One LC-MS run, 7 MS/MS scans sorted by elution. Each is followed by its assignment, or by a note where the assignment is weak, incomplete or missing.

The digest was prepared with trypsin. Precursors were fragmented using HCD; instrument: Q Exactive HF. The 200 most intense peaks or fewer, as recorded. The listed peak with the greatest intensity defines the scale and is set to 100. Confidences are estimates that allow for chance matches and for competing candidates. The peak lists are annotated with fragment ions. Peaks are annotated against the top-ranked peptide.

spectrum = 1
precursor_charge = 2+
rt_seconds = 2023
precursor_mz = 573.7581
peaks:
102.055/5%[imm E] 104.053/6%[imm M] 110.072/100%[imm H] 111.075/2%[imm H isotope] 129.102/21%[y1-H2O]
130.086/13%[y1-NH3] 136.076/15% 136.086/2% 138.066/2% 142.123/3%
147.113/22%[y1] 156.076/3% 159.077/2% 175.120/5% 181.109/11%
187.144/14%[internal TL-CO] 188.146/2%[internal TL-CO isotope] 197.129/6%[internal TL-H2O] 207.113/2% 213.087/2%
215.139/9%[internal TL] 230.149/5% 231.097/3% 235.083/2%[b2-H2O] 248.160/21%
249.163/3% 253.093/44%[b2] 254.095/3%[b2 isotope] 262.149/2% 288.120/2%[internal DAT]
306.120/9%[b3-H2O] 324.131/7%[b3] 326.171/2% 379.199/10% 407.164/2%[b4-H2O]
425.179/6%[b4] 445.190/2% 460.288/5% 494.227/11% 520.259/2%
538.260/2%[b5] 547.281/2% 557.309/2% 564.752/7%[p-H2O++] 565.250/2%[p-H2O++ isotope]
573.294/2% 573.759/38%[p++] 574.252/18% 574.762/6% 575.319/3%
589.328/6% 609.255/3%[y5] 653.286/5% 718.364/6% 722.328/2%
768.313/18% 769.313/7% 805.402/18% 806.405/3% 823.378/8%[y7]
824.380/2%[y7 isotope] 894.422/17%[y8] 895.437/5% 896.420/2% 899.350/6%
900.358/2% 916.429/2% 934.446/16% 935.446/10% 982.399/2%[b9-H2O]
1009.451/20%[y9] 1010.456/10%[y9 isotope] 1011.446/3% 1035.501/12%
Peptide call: HDATLEDM(+15.99)AK
P(correct): 80%
Competing matches: HDATLDEM(+15.99)AK (prob. 15%)
The peaks leave doubt about the order of one residue pair.
Neutral mass: 1145.502 Da

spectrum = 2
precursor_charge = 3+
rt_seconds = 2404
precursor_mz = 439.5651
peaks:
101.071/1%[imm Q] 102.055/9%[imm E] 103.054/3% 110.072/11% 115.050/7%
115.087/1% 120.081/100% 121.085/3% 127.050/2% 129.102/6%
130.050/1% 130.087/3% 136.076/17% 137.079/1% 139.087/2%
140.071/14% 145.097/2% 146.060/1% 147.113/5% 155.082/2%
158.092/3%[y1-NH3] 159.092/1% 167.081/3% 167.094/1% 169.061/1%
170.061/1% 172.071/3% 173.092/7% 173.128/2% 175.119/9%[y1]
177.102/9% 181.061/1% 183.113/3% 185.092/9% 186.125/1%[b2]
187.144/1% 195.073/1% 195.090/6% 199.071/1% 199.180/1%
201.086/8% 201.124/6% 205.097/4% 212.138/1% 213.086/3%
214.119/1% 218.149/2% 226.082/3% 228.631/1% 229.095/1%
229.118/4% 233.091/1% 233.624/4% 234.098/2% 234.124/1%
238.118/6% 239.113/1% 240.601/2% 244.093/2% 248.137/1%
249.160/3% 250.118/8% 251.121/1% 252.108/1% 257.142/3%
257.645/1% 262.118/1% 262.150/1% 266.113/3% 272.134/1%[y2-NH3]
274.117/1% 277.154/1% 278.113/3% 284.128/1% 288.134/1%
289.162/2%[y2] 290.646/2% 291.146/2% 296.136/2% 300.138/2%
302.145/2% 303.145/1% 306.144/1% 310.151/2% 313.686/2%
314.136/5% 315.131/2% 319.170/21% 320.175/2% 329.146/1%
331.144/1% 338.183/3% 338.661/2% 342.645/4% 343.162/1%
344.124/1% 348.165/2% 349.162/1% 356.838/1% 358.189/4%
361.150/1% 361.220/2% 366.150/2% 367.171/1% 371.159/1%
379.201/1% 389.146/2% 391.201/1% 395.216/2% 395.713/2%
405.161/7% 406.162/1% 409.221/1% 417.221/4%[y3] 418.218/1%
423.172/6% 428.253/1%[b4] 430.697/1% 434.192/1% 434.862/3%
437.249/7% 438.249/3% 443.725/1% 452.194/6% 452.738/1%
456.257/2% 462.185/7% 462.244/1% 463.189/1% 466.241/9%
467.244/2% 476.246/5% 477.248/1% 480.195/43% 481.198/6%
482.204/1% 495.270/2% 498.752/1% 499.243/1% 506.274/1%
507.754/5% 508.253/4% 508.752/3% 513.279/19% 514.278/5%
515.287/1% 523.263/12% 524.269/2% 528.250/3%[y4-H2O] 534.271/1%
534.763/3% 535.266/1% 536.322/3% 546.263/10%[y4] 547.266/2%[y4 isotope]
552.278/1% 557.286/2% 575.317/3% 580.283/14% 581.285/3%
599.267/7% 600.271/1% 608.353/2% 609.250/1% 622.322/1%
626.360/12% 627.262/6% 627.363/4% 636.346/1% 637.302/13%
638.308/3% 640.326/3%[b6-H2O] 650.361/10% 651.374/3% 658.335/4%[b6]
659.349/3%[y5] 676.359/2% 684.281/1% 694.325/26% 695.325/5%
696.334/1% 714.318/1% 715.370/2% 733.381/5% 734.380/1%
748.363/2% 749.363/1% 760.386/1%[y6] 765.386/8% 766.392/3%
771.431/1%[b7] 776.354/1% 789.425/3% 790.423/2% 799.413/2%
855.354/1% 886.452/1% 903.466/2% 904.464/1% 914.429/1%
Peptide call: KGEIETIEQNR
P(correct): 90%
Competing matches: -
PTMs: none
Elemental formula: C54H93N17O21
Neutral mass: 1315.673 Da

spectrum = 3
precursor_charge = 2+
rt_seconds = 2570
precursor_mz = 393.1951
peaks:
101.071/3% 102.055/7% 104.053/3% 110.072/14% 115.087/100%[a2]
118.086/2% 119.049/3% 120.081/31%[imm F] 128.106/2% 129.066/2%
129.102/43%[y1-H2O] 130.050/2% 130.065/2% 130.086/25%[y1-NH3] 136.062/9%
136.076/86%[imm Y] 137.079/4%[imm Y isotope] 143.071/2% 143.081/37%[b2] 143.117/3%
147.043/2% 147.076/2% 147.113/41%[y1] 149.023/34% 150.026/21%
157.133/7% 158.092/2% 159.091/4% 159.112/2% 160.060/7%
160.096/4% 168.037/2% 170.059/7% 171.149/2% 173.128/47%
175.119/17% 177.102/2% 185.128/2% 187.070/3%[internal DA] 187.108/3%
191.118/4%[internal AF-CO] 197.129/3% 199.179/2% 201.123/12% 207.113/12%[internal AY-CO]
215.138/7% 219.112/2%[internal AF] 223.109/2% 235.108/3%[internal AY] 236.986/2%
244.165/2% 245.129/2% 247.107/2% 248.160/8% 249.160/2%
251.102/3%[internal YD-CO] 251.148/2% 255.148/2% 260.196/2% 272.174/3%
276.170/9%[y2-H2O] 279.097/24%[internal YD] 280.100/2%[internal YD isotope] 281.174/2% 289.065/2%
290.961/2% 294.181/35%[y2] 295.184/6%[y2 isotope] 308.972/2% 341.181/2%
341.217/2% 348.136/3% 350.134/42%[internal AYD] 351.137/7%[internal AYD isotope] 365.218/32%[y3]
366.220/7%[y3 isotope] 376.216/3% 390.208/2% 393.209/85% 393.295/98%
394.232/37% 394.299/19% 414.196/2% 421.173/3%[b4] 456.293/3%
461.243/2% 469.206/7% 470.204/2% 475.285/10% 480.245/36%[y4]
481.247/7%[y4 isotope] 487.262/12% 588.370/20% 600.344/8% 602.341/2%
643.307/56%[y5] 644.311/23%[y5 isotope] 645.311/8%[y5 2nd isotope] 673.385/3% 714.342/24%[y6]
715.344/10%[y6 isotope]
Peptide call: AAYDAFK
P(correct): 99%
Competing matches: -
PTMs: none
Elemental formula: C37H52N8O11
Neutral mass: 784.376 Da

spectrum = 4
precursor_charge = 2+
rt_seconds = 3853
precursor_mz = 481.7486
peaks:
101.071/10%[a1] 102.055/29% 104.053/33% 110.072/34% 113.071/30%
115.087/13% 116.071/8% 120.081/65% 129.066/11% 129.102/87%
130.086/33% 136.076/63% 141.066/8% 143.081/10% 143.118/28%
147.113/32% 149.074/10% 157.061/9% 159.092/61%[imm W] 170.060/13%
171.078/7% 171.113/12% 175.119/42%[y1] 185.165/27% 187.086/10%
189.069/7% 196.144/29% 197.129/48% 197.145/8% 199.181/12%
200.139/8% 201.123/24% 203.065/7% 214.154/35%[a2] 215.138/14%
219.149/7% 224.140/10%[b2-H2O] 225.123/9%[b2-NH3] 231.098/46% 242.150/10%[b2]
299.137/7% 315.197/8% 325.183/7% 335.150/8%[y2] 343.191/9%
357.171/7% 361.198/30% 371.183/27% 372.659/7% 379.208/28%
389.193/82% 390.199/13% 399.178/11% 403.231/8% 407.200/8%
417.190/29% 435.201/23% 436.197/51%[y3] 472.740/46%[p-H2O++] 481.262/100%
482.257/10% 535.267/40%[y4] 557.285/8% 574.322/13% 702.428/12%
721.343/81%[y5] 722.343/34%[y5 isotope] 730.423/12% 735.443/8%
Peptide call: QLWVTC(+57.02)R
P(correct): 98%
Competing matches: -
PTMs: carbamidomethylation on C6
Elemental formula: C42H67N13O11S
Neutral mass: 961.483 Da

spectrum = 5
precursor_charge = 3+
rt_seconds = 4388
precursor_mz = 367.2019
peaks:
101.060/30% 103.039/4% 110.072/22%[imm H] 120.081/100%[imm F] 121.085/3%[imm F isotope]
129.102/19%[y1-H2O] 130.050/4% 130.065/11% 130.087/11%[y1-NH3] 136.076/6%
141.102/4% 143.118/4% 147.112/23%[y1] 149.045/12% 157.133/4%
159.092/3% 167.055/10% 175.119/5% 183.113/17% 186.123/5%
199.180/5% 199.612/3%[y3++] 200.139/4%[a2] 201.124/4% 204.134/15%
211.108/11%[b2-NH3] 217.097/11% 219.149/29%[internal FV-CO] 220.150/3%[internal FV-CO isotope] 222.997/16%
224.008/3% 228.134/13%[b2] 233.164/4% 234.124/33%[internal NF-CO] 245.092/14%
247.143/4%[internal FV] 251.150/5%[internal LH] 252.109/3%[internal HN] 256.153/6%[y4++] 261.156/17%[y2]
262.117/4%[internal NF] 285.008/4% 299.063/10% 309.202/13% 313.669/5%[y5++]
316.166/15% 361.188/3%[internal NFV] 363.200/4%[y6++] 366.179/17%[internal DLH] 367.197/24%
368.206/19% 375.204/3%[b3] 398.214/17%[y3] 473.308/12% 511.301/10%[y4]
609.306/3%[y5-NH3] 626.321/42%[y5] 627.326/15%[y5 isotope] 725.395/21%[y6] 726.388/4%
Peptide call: LNFVDLHNK
P(correct): 99%
Competing matches: -
PTMs: none
Elemental formula: C50H78N14O14
Neutral mass: 1098.584 Da

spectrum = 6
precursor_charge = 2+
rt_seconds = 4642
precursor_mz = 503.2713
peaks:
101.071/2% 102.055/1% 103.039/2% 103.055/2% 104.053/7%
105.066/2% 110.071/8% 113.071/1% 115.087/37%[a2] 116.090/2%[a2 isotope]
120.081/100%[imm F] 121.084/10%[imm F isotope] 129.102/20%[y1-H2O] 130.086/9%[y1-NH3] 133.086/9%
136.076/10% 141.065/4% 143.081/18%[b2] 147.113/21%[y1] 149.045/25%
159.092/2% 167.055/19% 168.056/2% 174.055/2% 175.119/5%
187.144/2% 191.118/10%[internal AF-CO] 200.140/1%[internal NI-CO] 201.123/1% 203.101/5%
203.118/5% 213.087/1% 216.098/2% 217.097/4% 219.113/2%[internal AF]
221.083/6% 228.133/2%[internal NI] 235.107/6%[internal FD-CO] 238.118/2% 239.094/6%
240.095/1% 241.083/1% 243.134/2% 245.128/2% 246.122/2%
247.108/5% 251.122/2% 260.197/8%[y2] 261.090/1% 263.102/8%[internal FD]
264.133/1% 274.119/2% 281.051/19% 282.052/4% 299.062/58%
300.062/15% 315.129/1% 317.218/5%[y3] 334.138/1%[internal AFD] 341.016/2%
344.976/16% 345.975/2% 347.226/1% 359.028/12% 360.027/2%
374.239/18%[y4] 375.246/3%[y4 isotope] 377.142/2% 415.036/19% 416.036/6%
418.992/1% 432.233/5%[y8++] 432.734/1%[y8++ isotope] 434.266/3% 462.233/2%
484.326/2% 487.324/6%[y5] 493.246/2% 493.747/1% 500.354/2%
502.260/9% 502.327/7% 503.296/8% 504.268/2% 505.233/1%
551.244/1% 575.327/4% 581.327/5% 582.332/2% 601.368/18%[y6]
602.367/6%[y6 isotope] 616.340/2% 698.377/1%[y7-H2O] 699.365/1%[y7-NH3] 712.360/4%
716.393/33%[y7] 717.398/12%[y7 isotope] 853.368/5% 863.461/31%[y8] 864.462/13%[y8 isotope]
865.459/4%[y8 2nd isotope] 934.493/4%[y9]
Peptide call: AAFDNIGGLK
P(correct): 99%
Competing matches: -
PTMs: none
Elemental formula: C45H72N12O14
Neutral mass: 1004.528 Da

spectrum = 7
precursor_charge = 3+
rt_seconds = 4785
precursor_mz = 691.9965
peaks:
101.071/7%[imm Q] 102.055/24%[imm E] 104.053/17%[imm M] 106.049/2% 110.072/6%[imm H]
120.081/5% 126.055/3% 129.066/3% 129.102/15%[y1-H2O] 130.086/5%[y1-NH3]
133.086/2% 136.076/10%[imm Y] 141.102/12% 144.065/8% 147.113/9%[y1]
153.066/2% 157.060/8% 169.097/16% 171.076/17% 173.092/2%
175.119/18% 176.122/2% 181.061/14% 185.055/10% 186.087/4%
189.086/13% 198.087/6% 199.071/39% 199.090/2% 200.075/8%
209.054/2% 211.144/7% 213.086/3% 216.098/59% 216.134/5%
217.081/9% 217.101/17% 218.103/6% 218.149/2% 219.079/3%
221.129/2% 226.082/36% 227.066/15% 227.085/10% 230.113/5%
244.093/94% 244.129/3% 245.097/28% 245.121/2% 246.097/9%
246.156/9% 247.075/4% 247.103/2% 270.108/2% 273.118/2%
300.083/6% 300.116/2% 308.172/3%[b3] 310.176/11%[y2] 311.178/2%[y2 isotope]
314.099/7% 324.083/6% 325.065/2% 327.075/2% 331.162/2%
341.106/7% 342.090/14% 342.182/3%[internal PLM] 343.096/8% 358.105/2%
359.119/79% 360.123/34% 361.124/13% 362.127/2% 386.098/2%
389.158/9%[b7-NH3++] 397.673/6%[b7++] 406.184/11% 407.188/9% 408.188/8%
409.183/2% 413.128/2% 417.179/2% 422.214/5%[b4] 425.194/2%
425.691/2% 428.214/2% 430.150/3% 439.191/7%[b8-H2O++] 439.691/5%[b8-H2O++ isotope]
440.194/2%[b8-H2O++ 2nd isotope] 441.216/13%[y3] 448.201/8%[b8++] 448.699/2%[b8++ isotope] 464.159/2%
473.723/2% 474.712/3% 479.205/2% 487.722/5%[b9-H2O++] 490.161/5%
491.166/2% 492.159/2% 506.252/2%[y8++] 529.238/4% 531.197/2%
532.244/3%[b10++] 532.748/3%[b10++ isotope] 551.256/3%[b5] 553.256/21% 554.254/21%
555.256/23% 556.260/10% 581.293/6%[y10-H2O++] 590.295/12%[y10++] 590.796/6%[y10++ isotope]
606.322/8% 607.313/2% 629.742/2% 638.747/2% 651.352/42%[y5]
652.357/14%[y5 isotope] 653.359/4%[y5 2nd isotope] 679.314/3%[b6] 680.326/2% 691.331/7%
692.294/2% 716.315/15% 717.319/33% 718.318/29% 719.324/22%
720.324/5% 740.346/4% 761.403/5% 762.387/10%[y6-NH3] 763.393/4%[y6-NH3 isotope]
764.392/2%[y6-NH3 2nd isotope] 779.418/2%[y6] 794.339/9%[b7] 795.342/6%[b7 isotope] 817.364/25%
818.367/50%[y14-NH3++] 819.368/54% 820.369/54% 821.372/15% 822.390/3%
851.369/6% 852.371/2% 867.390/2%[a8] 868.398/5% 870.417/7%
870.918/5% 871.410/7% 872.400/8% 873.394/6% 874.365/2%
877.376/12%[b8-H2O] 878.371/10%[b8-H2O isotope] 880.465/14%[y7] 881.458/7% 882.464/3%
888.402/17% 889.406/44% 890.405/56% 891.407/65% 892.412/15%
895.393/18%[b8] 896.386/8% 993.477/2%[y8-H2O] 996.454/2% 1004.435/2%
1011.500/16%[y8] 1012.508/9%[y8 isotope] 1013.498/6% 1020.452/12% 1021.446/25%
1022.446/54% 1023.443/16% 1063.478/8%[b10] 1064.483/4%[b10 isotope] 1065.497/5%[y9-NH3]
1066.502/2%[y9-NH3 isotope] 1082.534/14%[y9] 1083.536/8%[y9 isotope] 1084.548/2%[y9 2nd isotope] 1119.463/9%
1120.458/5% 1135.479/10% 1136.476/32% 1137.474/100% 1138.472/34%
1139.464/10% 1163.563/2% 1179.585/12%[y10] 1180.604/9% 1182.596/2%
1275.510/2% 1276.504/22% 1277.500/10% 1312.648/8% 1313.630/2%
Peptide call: LGHNEQDTPAMTQPLMYK
P(correct): 99%
Competing matches: -
PTMs: none
Elemental formula: C89H140N24O29S2
Neutral mass: 2072.968 Da